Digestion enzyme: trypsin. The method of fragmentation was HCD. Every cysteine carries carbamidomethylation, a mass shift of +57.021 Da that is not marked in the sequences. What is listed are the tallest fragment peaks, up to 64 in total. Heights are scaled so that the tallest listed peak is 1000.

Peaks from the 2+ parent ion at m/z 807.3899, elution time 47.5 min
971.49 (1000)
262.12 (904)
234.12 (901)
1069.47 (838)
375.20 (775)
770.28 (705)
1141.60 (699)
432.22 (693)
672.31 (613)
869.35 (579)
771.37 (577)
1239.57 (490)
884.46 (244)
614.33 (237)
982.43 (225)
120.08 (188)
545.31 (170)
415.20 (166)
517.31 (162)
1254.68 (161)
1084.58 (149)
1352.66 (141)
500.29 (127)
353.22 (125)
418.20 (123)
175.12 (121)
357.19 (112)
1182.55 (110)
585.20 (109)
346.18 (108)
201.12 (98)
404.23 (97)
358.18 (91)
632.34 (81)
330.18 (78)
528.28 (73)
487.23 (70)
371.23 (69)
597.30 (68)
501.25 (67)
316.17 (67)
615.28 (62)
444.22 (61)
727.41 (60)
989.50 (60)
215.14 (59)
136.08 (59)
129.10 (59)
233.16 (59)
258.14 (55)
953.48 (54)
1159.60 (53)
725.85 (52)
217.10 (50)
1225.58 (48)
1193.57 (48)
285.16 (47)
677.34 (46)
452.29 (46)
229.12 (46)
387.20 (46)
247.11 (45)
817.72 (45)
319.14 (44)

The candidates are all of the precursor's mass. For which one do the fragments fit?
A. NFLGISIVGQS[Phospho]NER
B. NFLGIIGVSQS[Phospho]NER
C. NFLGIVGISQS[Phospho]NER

Candidate A: NFLGISIVGQS[Phospho]NER. b and y ions matched in the spectrum: 15 for A, 11 for B and 11 for C.

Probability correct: 99%
Annotation:
imm F 120.08
y1+ 175.12
internal-IS 201.12
a2+ 234.12
internal-GIS 258.14
b2+ 262.12
internal-VGQ 285.16
b3-H2O+ 357.19
b3-NH3+ 358.18
internal-LGIS 371.23
b3+ 375.20
a4+ 404.23
b4-NH3+ 415.20
y3+ 418.20
b4+ 432.22
y4-H3PO4+ 487.23
a5+ 517.31
b5-NH3+ 528.28
b5+ 545.31
y4+ 585.20
b6-H2O+ 614.33
y5-H3PO4+ 615.28
b6+ 632.34
y6-H3PO4+ 672.31
b7-H2O+ 727.41
y6+ 770.28
y7-H3PO4+ 771.37
y7+ 869.35
y8-H3PO4+ 884.46
y9-H3PO4+ 971.49
y8+ 982.43
y9+ 1069.47
y10-H3PO4+ 1084.58
y11-H3PO4+ 1141.60
y10+ 1182.55
y11+ 1239.57
y12-H3PO4+ 1254.68
y12+ 1352.66